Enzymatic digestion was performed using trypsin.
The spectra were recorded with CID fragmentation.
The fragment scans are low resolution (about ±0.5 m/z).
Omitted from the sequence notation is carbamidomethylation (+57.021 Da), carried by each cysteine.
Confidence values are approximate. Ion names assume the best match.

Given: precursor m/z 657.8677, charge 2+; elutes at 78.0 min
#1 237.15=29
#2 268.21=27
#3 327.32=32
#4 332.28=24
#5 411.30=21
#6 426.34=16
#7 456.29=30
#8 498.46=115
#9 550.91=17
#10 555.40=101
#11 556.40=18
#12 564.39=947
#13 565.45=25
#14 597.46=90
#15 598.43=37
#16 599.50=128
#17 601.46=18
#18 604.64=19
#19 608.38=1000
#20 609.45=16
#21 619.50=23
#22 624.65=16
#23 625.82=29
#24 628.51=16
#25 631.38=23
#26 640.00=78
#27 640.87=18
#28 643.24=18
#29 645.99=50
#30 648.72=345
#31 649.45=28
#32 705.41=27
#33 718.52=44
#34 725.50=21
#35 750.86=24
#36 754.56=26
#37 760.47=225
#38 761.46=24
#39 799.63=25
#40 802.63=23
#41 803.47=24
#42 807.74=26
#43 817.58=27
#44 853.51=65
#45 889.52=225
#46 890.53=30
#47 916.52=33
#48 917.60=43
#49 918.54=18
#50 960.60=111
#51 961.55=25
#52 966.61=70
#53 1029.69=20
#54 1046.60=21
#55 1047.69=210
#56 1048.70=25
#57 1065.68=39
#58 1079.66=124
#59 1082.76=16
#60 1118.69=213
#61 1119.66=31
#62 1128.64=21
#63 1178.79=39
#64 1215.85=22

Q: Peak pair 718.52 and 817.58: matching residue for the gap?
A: Observed difference: 99.06. Matching residue: valine (V). Residue mass: 99.07.

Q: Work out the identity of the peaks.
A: [(411.30, "y3 +LIR[Label:13C(6)15N(4)]"), (498.46, "y4 +S"), (597.46, "y5 +V"), (760.47, "y6 +Y"), (889.52, "y7 +E"), (960.60, "y8 +A"), (1047.69, "y9 +S"), (1118.69, "y10 +A"), (1215.85, "y11 +P"), (608.38, "y11^2"), (268.21, "b3 +VPA"), (426.34, "b5 +SA"), (555.40, "b6 +E"), (718.52, "b7 +Y"), (817.58, "b8 +V"), (1029.69, "y9-H2O"), (599.50, "y11-H2O^2"), (327.32, "a4"), (648.72, "precursor-H2O^2"), (556.40, "b6 isotope"), (598.43, "y5 isotope"), (761.46, "y6 isotope"), (890.53, "y7 isotope"), (961.55, "y8 isotope"), (1048.70, "y9 isotope"), (1119.66, "y10 isotope")]

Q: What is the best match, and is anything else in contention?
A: VPASAEYVSLIR[Label:13C(6)15N(4)]
Reliability: 0.99

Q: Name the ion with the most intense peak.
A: m/z 608.38: y11^2, the last 11 residues (PASAEYVSLIR), charge 2+.